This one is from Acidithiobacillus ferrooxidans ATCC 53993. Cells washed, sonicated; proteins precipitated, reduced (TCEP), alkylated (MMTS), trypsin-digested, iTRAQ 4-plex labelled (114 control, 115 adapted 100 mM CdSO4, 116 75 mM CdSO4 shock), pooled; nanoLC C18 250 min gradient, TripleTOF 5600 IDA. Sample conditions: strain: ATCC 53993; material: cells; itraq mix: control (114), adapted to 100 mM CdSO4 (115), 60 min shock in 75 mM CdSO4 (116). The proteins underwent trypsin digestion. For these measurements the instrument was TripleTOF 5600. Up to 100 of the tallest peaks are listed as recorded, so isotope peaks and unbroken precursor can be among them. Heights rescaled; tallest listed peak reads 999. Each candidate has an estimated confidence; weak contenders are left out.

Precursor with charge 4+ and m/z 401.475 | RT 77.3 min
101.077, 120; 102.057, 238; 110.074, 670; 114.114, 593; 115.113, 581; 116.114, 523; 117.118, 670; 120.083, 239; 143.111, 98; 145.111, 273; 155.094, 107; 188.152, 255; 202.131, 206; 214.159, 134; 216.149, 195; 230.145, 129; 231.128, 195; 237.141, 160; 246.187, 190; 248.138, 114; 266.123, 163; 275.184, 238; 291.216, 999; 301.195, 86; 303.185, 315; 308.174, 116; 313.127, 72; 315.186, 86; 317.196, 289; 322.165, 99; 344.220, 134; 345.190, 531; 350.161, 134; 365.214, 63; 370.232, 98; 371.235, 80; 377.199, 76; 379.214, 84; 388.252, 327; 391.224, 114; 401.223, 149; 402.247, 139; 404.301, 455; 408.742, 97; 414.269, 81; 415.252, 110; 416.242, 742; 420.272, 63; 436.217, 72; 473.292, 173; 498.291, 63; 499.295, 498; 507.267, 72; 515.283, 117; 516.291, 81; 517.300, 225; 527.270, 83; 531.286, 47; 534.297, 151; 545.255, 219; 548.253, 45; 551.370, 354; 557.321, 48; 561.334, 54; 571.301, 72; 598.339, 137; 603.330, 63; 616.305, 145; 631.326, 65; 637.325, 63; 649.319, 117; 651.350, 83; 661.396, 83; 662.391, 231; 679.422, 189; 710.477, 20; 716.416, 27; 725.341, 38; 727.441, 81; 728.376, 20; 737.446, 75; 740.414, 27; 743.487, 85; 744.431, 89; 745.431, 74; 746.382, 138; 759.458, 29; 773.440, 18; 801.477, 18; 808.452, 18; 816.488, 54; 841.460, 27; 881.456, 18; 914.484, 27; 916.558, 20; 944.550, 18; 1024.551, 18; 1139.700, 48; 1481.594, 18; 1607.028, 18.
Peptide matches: {"[+144.1021]-GTLTVQLPDGGEK[+144.1021]": "95%"}
Modified residues: an iTRAQ 4-plex tag on the N-terminus and an iTRAQ 4-plex tag on K13 | Chemical formula: C64[13C]6H119N17[15N]2O23 | Share of listed intensity explained: 34% | Backbone bonds with an ion: 7 of 12 | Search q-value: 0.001 | Protein match: Aspartyl/glutamyl-tRNA(Asn/Gln) amidotransferase subunit B (gatB, A0A2W1KDT3) | Location: 103-115 | Taxon: Acidithiobacillus ferrooxidans | Residues whose order the peaks leave open: T2-T4, V5-Q6, G10-E12
What each peak is: [(114.114, "reporter"), (115.113, "reporter"), (116.114, "reporter"), (117.118, "reporter"), (202.131, "b1"), (275.184, "a2"), (291.216, "y1"), (402.247, "y2-H2O"), (415.252, "TLTV internal"), (499.295, "b4-H2O"), (517.300, "b4"), (534.297, "y4"), (631.326, "y5-H2O"), (649.319, "y5"), (728.376, "y6-H2O"), (744.431, "b6"), (745.431, "b6 M+1"), (746.382, "y6"), (841.460, "y7-H2O")]